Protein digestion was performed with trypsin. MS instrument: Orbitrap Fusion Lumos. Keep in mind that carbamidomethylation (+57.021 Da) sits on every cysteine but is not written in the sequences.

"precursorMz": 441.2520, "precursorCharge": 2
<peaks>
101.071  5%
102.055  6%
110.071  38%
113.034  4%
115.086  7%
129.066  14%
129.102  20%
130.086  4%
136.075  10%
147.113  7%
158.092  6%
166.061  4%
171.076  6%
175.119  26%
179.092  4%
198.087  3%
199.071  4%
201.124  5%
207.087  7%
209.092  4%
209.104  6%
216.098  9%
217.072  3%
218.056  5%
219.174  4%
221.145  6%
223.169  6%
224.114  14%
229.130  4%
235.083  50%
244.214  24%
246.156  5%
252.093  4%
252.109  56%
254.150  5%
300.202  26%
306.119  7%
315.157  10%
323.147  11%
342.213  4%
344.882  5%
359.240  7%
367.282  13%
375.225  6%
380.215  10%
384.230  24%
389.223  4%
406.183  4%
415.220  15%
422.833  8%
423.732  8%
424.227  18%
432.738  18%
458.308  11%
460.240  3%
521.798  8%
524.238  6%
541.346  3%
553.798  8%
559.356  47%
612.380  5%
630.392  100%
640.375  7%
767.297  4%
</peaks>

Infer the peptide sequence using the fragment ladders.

The precursor ion at m/z 441.2520 carries charge 2+, so its neutral mass is 880.489 Da.

Take water plus a proton (19.018) as the start and read the y series from the C-terminus:
y1 175.119: +156.101 = R
y2 246.156: +71.037 = A
y3 359.240: +113.084 = L/I
y4 458.308: +99.068 = V
y5 559.356: +101.048 = T
y6 630.392: +71.036 = A
Step from the final y ion to the whole peptide (MH+): 251.10 = perhaps H + N (order unknown)

In the b series, reading runs from the N-terminus and begins at a proton (1.007):
b2 252.109: +251.102 = perhaps H + N (order unknown)
b3 323.147: +71.038 = A

The steps fix [251.102 Da]ATVLAR, where a mass stands for residues that they leave open. L = Leu or Ile.

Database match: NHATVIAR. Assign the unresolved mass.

The gap of 251.102 is NH, calculated 251.102.
Whole peptide: calculated 880.488 Da, measured 880.489.

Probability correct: 99%
Labelled peaks: 110.071 [immonium H], 158.092 [y1-NH3], 175.119 [y1], 201.124 [internal-TV], 209.104 [internal-HA], 221.145 [y4-NH3^2], 224.114 [a2], 229.130 [y2-NH3], 235.083 [b2-NH3], 246.156 [y2], 252.109 [b2], 306.119 [b3-NH3], 323.147 [b3], 342.213 [y3-NH3], 359.240 [y3], 375.225 [y7-H2O^2], 384.230 [y7^2], 406.183 [b4-H2O], 432.738 [parent-NH3^2], 458.308 [y4], 541.346 [y5-H2O], 559.356 [y5], 612.380 [y6-H2O], 630.392 [y6]